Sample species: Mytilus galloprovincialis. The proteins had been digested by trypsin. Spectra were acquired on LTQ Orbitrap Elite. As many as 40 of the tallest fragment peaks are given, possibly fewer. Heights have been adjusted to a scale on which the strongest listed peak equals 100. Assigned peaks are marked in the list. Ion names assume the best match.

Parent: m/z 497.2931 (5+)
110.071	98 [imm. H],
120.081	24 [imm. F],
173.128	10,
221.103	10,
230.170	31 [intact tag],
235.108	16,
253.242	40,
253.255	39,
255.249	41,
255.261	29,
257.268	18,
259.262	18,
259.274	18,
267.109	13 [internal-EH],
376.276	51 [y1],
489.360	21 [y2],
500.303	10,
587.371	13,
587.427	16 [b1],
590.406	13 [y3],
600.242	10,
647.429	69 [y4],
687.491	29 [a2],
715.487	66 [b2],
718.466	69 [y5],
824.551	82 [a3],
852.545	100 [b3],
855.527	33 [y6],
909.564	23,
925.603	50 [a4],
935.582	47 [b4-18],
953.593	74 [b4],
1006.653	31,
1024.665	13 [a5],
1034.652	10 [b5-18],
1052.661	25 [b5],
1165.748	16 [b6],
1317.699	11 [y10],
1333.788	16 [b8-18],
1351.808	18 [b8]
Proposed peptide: [TMT6plex]-K[TMT6plex]QHTVLAN[Deamidated]FEHAGTLK[TMT6plex]
Posterior probability: 95%
Chemical formula: C104[13C]12H187N26[15N]3O30
Calculated monoisotopic mass: 2481.4312 Da
Precursor error: -0.8 ppm
Residues whose order the peaks leave open: A7-N8, F9-E10